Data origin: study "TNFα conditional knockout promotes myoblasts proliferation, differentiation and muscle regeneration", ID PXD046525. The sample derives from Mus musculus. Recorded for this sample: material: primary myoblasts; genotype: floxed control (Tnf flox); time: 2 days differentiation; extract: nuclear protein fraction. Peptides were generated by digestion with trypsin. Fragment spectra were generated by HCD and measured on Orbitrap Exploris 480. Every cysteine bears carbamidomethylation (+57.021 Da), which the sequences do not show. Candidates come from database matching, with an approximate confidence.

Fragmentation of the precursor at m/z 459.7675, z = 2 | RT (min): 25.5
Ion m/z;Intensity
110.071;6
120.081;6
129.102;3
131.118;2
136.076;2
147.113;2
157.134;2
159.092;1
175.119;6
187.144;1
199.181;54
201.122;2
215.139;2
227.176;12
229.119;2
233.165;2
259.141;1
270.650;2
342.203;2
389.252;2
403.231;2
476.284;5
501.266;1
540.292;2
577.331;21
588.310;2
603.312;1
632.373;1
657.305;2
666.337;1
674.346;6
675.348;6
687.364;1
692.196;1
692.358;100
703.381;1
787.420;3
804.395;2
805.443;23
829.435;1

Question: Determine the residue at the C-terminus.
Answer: Arginine [R].

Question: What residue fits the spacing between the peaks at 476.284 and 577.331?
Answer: Gap: 101.047 | Match: threonine (T) | Residue mass: 101.048

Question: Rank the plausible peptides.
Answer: IIDTSLTR
Match confidence: firm

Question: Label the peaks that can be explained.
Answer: y1 (175.119); internal-LT-CO (187.144); a2 (199.181); internal-SL (201.122); internal-LT (215.139); b2 (227.176); internal-ID (229.119); y2-NH3 (259.141); b3 (342.203); y3 (389.252); y4 (476.284); y5 (577.331); y6-H2O (674.346); y6 (692.358); y7 (805.443)

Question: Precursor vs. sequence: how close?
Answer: theoretical_mz=459.7664; error=+2.4 ppm.

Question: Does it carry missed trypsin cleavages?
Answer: No missed sites.

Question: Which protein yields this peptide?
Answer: Peptidyl-prolyl cis-trans isomerase FKBP11 (Fkbp11, Q9D1M7), residues 73 to 80.